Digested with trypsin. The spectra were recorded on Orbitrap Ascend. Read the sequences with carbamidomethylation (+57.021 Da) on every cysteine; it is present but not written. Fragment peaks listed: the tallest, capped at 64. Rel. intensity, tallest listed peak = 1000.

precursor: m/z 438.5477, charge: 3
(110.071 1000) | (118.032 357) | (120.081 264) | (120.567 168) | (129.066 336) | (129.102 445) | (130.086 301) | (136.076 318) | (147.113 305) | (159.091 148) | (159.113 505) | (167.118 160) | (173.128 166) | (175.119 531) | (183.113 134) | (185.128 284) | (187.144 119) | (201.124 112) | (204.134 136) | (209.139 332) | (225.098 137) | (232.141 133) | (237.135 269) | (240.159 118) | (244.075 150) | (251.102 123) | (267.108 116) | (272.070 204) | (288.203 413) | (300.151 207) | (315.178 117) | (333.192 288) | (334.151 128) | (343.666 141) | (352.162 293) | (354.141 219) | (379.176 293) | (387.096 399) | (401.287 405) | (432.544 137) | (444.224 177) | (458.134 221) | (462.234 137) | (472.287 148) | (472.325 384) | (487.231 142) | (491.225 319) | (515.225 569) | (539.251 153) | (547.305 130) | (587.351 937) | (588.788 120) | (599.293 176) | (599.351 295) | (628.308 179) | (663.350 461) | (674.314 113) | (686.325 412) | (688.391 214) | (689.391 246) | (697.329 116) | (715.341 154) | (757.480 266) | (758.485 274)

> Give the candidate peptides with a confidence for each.
HVDYLSHEWK
Posterior probability: 0.99

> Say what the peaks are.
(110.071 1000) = immonium H | (118.032 357) = ? | (120.081 264) = ? | (120.567 168) = ? | (129.066 336) = ? | (129.102 445) = y(1)-H2O | (130.086 301) = y(1)-NH3 | (136.076 318) = immonium Y | (147.113 305) = y(1) | (159.091 148) = immonium W | (159.113 505) = ? | (167.118 160) = ? | (173.128 166) = ? | (175.119 531) = ? | (183.113 134) = ? | (185.128 284) = ? | (187.144 119) = ? | (201.124 112) = ? | (204.134 136) = ? | (209.139 332) = a(2) | (225.098 137) = ? | (232.141 133) = ? | (237.135 269) = b(2) | (240.159 118) = ? | (244.075 150) = ? | (251.102 123) = ? | (267.108 116) = ? | (272.070 204) = ? | (288.203 413) = ? | (300.151 207) = y(4)++ | (315.178 117) = ? | (333.192 288) = y(2) | (334.151 128) = b(3)-H2O | (343.666 141) = y(5)++ | (352.162 293) = b(3) | (354.141 219) = int. SHE | (379.176 293) = ? | (387.096 399) = ? | (401.287 405) = ? | (432.544 137) = prec-H2O+++ | (444.224 177) = y(3)-H2O | (458.134 221) = ? | (462.234 137) = y(3) | (472.287 148) = ? | (472.325 384) = ? | (487.231 142) = a(4) | (491.225 319) = b(8)++ | (515.225 569) = b(4) | (539.251 153) = y(8)++ | (547.305 130) = ? | (587.351 937) = ? | (588.788 120) = y(9)++ | (599.293 176) = y(4) | (599.351 295) = ? | (628.308 179) = b(5) | (663.350 461) = ? | (674.314 113) = ? | (686.325 412) = y(5) | (688.391 214) = ? | (689.391 246) = ? | (697.329 116) = b(6)-H2O | (715.341 154) = b(6) | (757.480 266) = ? | (758.485 274) = ?

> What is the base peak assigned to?
The peak at m/z 110.071 comes from immonium H, that is, the immonium ion of histidine.

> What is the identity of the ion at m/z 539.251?
The signal at m/z 539.251 is annotated y(8)++: the last 8 residues (DYLSHEWK), charge 2+.